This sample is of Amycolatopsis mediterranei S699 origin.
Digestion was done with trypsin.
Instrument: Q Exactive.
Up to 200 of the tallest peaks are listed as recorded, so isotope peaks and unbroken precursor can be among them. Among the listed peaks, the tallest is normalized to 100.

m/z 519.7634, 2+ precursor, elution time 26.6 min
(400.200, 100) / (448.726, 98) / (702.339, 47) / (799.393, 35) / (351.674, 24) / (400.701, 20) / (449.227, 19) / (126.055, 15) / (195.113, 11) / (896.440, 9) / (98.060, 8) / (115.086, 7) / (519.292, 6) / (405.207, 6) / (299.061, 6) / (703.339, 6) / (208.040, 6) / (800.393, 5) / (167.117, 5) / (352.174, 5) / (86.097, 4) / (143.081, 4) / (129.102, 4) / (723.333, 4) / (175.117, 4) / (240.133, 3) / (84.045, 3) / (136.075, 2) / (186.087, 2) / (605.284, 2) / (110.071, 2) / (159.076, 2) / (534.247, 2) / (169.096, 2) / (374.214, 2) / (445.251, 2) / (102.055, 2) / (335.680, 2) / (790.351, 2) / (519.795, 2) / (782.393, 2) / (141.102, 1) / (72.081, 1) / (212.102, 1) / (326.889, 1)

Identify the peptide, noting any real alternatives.
1. AAPPPAETRE, 99%

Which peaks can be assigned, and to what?
ion	m/z
immonium E-H2O	84.05
immonium E	102.06
a2	115.09
int. AP-CO	141.10
b2	143.08
int. PP-CO	167.12
int. AP	169.10
int. PP	195.11
b3	240.13
y6++	351.67
y6++ isotope	352.17
y7++	400.20
y7++ isotope	400.70
y3	405.21
y8++	448.73
y8++ isotope	449.23
y4	534.25
y5	605.28
y6	702.34
y6 isotope	703.34
y7	799.39
y7 isotope	800.39
y8	896.44

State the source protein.
uroporphyrinogen-III C-methyltransferase (RAM_02475, A0A9R0NQX2), residues 408 to 417.

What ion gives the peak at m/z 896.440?
Peak m/z 896.440 -> y8: the last 8 residues (PPPAETRE), charge 1+.

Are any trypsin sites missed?
The peptide has 1, after R9.

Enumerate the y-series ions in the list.
y3, y4, y5, y6, y7 and y8.